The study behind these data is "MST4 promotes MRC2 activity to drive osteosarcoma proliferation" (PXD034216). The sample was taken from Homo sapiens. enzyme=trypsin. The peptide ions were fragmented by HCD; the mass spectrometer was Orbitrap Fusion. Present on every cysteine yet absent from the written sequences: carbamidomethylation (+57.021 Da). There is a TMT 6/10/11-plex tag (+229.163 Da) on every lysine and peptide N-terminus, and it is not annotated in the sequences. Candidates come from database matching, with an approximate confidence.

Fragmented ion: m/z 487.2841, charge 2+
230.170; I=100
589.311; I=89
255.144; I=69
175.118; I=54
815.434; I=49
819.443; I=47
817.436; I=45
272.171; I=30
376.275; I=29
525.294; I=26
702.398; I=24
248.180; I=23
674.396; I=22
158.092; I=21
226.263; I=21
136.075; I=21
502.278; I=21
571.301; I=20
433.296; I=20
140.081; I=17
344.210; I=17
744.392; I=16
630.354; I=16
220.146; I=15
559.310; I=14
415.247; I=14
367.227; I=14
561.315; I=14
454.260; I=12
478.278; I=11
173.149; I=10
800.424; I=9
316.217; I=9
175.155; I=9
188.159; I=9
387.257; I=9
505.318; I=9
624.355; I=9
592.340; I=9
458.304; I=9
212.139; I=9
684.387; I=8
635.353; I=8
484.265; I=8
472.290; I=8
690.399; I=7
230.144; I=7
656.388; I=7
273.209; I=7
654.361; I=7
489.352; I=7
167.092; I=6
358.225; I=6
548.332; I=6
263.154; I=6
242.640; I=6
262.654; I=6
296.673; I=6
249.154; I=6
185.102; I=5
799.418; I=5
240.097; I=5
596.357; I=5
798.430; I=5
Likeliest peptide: NASSIPR (prob. 99%)
Modifications: only the fixed ones | Calculated monoisotopic mass: 972.5555 Da | Precursor mass error: -1.9 ppm | Share of listed intensity explained: 51% | Protein's organism: Homo sapiens
Annotated peaks:
175.118  y1
272.171  y2
472.290  y4
559.310  y5
630.354  y6
344.210  b1
415.247  b2
502.278  b3
589.311  b4
702.398  b5
158.092  y1-NH3
255.144  y2-NH3
484.265  b3-H2O
571.301  b4-H2O
684.387  b5-H2O
316.217  a1
387.257  a2
561.315  a4
674.396  a5
478.278  parent-H2O(2+)
230.170  tag ion